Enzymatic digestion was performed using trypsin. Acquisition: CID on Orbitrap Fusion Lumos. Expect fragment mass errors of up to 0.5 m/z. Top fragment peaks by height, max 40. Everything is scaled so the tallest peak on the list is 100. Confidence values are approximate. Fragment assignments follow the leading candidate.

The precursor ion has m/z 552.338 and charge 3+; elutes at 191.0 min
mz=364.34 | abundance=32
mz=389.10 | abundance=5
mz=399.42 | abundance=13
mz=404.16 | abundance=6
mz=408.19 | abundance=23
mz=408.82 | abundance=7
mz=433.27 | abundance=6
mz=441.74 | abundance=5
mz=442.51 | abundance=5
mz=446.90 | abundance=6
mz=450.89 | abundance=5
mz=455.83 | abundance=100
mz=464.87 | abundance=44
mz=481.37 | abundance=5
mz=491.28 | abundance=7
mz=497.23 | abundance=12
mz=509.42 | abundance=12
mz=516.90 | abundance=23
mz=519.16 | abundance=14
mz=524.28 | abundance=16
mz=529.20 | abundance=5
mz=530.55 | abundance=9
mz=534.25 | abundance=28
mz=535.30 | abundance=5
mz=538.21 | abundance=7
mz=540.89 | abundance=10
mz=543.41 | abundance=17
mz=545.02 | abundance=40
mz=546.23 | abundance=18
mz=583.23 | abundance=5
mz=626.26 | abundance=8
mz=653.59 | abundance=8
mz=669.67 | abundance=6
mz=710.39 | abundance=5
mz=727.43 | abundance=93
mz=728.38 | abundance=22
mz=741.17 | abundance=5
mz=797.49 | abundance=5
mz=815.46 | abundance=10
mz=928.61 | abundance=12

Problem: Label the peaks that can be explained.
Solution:
  404.16 y3
  727.43 y6
  364.34 y6^2
  529.20 b3
  815.46 b6
  408.19 b6^2
  928.61 b7
  464.87 b7^2
  626.26 b10^2
  741.17 b12^2
  710.39 y6-NH3
  797.49 b6-H2O
  399.42 b6-H2O^2
  455.83 b7-H2O^2
  728.38 y6 iso1

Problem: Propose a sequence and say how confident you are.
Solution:
- [+229.1629]-SLVANTLPLLQTR: confident

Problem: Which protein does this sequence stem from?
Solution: Ring finger protein 213 (Rnf213, A0A8I6AKP6), residues 4377 to 4389; it is shared, with other genes numbering 1.

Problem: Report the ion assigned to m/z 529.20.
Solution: The peak at m/z 529.20 is the ion b3, which here means the first 3 residues (SLV), charge 1+.

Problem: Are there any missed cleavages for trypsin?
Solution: No.